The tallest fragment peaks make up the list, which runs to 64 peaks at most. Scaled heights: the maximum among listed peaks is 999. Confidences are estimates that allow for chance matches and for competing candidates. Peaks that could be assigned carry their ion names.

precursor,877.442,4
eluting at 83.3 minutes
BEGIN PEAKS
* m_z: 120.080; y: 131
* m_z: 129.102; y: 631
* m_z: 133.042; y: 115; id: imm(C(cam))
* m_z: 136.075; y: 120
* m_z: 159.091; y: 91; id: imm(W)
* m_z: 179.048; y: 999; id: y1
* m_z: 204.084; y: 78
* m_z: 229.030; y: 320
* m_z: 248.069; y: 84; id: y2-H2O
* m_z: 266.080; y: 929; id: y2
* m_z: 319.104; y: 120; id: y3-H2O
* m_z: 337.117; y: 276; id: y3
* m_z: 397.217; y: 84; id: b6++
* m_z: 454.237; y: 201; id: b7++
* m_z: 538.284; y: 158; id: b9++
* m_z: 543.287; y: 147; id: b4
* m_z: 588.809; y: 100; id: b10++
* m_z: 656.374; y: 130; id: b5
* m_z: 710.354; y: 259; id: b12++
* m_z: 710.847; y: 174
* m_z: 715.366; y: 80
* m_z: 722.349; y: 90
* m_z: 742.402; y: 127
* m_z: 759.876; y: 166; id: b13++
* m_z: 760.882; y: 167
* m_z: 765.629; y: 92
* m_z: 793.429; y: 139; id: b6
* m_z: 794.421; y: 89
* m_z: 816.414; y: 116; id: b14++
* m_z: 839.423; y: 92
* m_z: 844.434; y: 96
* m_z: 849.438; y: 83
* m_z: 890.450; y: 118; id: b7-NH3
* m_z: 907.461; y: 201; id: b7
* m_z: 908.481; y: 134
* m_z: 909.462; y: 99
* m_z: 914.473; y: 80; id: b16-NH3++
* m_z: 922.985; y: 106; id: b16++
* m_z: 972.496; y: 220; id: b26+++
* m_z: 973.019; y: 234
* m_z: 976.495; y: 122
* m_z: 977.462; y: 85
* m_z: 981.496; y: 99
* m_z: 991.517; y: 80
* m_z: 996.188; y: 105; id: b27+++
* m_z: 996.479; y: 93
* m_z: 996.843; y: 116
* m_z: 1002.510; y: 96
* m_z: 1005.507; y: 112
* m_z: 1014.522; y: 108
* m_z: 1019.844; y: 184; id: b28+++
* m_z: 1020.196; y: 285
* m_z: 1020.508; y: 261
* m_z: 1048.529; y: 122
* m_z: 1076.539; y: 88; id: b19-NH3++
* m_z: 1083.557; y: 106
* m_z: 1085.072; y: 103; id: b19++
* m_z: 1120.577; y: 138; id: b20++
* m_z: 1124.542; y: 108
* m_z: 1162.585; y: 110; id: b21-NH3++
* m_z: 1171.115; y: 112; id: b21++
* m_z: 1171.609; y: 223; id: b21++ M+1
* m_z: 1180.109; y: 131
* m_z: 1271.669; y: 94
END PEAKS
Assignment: KWIDIHNPATNEVIGRVPQATKAEMDAAIASC[Carbamidomethyl] [0.99]
Mods: carbamidomethylation on C32; Monoisotopic mass: 3505.7446 Da; Backbone bonds with an ion: 19 of 31; From protein: Methylmalonate-semialdehyde/malonate-semialdehyde dehydrogenase [acylating], mitochondrial (ALDH6A1, Q02252); Protein positions: 55-86; Species: Homo sapiens; Precursor neutral mass: 3505.739 Da

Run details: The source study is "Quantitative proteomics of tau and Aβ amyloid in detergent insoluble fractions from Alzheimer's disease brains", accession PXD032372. The origin of the sample is Homo sapiens. Sarkosyl-insoluble pellets from frontal cortex of Alzheimer's disease brains were analysed by quantitative proteomics to measure amyloid-beta and tau peptides and their modifications. All runs are from AD brains; there is no control group. Sample conditions: material: frontal cortex; clinical group: Alzheimer's disease. Digestion protease: Lys-N. Which instrument and fragmentation? Orbitrap Eclipse and HCD.